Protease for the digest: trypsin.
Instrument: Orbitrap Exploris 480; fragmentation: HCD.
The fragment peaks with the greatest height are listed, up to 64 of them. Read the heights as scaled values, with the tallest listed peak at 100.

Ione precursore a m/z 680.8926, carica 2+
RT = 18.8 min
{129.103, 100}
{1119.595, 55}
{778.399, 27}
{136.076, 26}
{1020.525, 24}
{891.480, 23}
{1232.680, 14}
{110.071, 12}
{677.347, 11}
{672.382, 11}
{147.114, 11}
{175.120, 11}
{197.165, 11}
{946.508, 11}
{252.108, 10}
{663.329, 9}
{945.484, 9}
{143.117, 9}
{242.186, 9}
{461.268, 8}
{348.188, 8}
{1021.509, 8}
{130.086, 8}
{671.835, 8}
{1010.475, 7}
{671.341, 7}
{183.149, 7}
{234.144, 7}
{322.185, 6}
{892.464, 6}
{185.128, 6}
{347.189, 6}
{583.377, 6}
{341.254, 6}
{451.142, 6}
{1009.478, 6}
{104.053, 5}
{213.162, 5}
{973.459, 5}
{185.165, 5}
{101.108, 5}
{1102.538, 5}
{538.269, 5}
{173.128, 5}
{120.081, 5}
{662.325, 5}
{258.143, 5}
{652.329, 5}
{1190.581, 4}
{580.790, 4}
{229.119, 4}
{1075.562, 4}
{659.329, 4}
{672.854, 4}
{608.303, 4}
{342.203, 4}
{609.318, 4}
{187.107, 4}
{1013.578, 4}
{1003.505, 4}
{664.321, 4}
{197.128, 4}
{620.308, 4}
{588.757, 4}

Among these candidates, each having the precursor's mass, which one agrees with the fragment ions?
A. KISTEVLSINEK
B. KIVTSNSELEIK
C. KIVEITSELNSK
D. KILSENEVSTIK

The answer is C, KIVEITSELNSK. b and y ions matched to peaks: 4 for A, 6 for B, 14 for C and 4 for D.

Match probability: 0.99
Annotated peaks: a1 101.108; y1-H2O 129.103; y1-NH3 130.086; y1 147.114; y2 234.144; b2 242.186; b3 341.254; internal-IVE 342.203; y3 348.188; y4 461.268; b5 583.377; y6-H2O 659.329; parent-NH3^2+ 672.382; y6 677.347; y7 778.399; y8 891.480; y9-NH3 1003.505; b9 1013.578; y9 1020.525; y10 1119.595; y11 1232.680